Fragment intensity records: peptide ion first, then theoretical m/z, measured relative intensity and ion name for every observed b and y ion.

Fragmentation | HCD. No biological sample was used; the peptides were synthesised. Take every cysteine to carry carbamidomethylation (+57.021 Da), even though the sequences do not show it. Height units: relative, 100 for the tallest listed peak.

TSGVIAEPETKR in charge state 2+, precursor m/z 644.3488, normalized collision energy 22
1099.611(8) "y10+",
1042.589(2) "y9+",
943.521(84) "y8+",
884.436(3) "b9+",
830.437(100) "y7+",
759.400(48) "y6+",
658.341(27) "b7+",
630.357(97) "y5+",
593.825(15) "y11++",
550.309(62) "y10++",
529.298(15) "b6+",
521.798(12) "y9++",
472.264(33) "y8++",
458.261(42) "b5+",
404.262(5) "y3+",
345.177(77) "b4+",
246.108(20) "b3+",
189.087(8) "b2+",
175.119(6) "y1+"

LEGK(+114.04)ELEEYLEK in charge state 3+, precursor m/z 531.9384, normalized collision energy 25
1205.568(4) "b9+",
1052.515(13) "y8+",
1042.505(4) "b8+",
923.472(15) "y7+",
913.463(7) "b7+",
810.388(57) "y6+",
784.420(12) "b6+",
740.862(36) "y11++",
681.345(57) "y5+",
676.341(100) "y10++",
671.336(26) "b5+",
647.830(18) "y9++",
603.288(2) "b9++",
552.303(33) "y4+",
542.293(10) "b4+",
521.756(7) "b8++",
462.240(5) "y7++",
457.235(12) "b7++",
405.698(3) "y6++",
392.714(11) "b6++",
389.239(17) "y3+",
341.176(2) "y5++",
336.172(6) "b5++",
276.655(3) "y4++",
276.155(17) "y2+",
271.650(2) "b4++",
243.134(50) "b2+",
147.113(14) "y1+"

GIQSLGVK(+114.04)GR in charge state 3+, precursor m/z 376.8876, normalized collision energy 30
830.484(12) "y7+",
743.452(29) "y6+",
630.368(100) "y5+",
573.347(26) "y4+",
499.287(3) "b5+",
474.278(71) "y3+",
386.203(3) "b4+",
372.230(7) "y6++",
315.688(7) "y5++",
299.171(2) "b3+",
287.177(11) "y4++",
237.643(3) "y3++",
232.140(35) "y2+",
175.119(8) "y1+",
171.113(17) "b2+"

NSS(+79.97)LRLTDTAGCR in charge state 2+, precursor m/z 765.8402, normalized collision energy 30
967.424(14) "b8+",
893.415(25) "y8+",
780.331(12) "y7+",
751.350(3) "b6+",
679.283(8) "y6+",
665.303(18) "y11++",
638.266(5) "b5+",
581.803(90) "y10++",
564.256(100) "y5+",
525.261(31) "y9++",
463.208(3) "y4+",
392.171(6) "y3+",
175.119(12) "y1+"

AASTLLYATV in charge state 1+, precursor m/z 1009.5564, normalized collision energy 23
892.477(54) "b9+",
867.482(2) "y8+",
791.430(98) "b8+",
780.450(3) "y7+",
720.393(100) "b7+",
679.403(7) "y6+",
566.318(21) "y5+",
557.329(92) "b6+",
453.234(8) "y4+",
444.245(44) "b5+",
331.161(3) "b4+",
290.171(2) "y3+",
219.134(4) "y2+"

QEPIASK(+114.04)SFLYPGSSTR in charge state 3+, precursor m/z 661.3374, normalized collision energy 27
1114.553(7) "y10+",
1027.521(5) "y9+",
880.452(14) "y8+",
862.952(22) "y15++",
767.368(30) "y7+",
757.884(3) "y13++",
722.365(3) "y12++",
678.849(1) "y11++",
626.314(2) "b6+",
604.305(100) "y6+",
539.282(2) "b5+",
507.252(10) "y5+",
468.245(1) "b4+",
450.231(7) "y4+",
384.188(7) "y7++",
363.199(1) "y3+",
302.656(31) "y6++",
258.108(17) "b2+",
175.119(1) "y1+"

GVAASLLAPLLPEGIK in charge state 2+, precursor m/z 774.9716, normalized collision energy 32
1321.809(3) "y13+",
1250.772(12) "y12+",
1163.740(10) "y11+",
1050.656(35) "y10+",
937.572(59) "y9+",
866.535(100) "y8+",
769.482(3) "y7+",
683.409(2) "b8+",
656.398(12) "y6+",
612.372(6) "b7+",
543.314(87) "y5+",
499.287(8) "b6+",
446.261(1) "y4+",
433.771(2) "y8++",
386.203(6) "b5+",
317.218(7) "y3+",
299.171(7) "b4+",
228.134(23) "b3+",
157.097(8) "b2+",
147.113(2) "y1+"

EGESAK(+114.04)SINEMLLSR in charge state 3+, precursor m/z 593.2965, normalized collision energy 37
1304.699(2) "y10+",
1062.561(35) "y9+",
975.529(12) "y8+",
862.445(85) "y7+",
748.402(51) "y6+",
716.321(4) "b6+",
619.360(82) "y5+",
488.319(100) "y4+",
474.183(2) "b5+",
375.235(71) "y3+",
316.114(4) "b3+",
262.151(33) "y2+",
244.663(3) "y4++",
187.071(18) "b2+",
175.119(42) "y1+"